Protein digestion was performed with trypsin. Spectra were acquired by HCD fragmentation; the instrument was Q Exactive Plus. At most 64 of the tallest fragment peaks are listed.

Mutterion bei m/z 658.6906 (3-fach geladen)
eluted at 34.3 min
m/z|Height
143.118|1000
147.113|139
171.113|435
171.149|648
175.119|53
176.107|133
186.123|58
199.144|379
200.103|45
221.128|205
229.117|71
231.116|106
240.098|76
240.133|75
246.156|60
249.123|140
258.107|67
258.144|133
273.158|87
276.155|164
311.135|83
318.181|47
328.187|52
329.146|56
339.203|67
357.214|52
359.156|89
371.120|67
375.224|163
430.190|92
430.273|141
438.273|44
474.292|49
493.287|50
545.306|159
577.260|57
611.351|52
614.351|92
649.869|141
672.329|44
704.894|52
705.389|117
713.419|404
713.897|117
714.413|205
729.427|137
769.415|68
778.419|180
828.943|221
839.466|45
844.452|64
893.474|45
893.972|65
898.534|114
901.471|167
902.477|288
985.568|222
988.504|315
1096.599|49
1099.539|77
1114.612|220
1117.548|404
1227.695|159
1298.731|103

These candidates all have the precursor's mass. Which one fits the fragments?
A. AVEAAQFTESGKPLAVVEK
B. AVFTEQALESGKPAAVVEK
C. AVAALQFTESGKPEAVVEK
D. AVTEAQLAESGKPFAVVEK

Best fit: B

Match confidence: 0.99
Labelled peaks: [(143.118, "a2"), (147.113, "y1"), (171.113, "b2"), (186.123, "GK internal"), (200.103, "QA internal"), (221.128, "FT-CO internal"), (229.117, "VE internal"), (240.098, "EQ-H2O internal"), (240.133, "PAA internal"), (249.123, "FT internal"), (258.107, "EQ internal"), (258.144, "y2-H2O"), (273.158, "SGK internal"), (276.155, "y2"), (311.135, "EQA-H2O internal"), (318.181, "b3"), (329.146, "EQA internal"), (339.203, "PAAV internal"), (357.214, "y7++"), (359.156, "TEQ internal"), (375.224, "y3"), (430.190, "TEQA internal"), (438.273, "PAAVV internal"), (474.292, "y4"), (493.287, "y10++"), (614.351, "y12++"), (649.869, "y13++"), (704.894, "y14-H2O++"), (705.389, "y14-NH3++"), (713.419, "y7"), (713.897, "y14++"), (769.415, "y15-H2O++"), (778.419, "y15++"), (828.943, "y16++"), (893.474, "y17-H2O++"), (893.972, "y17-NH3++"), (898.534, "y9"), (902.477, "y17++"), (985.568, "y10"), (1096.599, "y11-H2O"), (1114.612, "y11"), (1227.695, "y12"), (1298.731, "y13")]
Likely co-fragmented peptide: VVESGDALDAIAR (2+), giving y1 175.119, b2 199.144, y2 246.156, b3 328.187, y5 545.306, y7 729.427, y8 844.452, y9 901.471, y10 988.504, y11 1117.548